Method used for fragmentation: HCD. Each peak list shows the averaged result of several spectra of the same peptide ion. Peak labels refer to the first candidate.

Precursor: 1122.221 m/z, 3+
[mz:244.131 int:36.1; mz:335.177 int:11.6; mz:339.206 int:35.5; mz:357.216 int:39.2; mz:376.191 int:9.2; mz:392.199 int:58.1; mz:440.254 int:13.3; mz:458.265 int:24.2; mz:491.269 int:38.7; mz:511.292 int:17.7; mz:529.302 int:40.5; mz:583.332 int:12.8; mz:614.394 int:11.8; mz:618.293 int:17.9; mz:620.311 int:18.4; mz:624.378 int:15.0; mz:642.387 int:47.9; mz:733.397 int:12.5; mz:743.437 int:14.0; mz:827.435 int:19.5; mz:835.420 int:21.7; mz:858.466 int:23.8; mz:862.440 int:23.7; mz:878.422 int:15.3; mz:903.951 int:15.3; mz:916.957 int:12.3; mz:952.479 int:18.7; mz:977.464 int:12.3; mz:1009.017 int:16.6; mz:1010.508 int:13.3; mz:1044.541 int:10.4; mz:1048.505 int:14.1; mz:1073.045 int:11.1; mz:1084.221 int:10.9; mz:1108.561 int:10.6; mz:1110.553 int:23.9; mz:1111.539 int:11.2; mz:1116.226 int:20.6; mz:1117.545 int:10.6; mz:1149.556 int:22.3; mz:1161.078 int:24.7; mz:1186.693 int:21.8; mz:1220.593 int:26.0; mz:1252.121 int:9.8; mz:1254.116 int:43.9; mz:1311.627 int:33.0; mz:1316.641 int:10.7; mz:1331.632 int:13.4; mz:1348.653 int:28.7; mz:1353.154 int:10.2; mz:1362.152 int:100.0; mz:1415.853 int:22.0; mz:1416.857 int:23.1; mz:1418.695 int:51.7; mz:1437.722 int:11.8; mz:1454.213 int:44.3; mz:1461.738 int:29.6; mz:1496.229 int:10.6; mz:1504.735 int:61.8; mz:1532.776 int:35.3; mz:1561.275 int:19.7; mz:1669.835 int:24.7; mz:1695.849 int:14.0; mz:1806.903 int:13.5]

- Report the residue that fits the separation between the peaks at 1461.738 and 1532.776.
  Taking the difference yields 71.038, in agreement with alanine (A), residue mass 71.037.

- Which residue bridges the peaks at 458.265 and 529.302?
  The residue matching the gap of 71.037 is alanine (A), residue mass 71.037.

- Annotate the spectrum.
  335.177 → y3
392.199 → y4
491.269 → y5
620.311 → y6
733.397 → y7
862.440 → y8
977.464 → y9
1048.505 → y10
1149.556 → y11
1220.593 → y12
1348.653 → y13
1461.738 → y14
1532.776 → y15
1669.835 → y16
835.420 → y16^2+
1806.903 → y17
903.951 → y17^2+
1010.508 → y19^2+
1110.553 → y21^2+
1161.078 → y22^2+
1254.116 → y23^2+
1311.627 → y24^2+
1362.152 → y25^2+
1418.695 → y26^2+
1454.213 → y27^2+
1504.735 → y28^2+
1561.275 → y29^2+
244.131 → b2
357.216 → b3
458.265 → b4
529.302 → b5
642.387 → b6
743.437 → b7
858.466 → b8
1044.541 → b9
1695.849 → b15
916.957 → b16^2+
952.479 → b17^2+
1009.017 → b18^2+
1073.045 → b19^2+
1108.561 → b20^2+
1252.121 → b23^2+
1316.641 → b24^2+
1437.722 → b26^2+
1331.632 → y13-NH3
1353.154 → y25-H2O^2+
1496.229 → y28-NH3^2+
339.206 → b3-H2O
440.254 → b4-H2O
511.292 → b5-H2O
624.378 → b6-H2O
614.394 → a6
1116.226 → parent-H2O^3+

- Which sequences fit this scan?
  1) DKLTAITDWTAENVHHAIQATADELEVGMGK (confidence 99%)

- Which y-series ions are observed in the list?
  y3, y4, y5, y6, y7, y8, y9, y10, y11, y12, y13, y14, y15, y16, y17, y19, y21, y22, y23, y24, y25, y26, y27, y28 and y29.

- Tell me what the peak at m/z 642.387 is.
  You are looking at b6 at m/z 642.387, which corresponds to the first 6 residues (DKLTAI), charge 1+.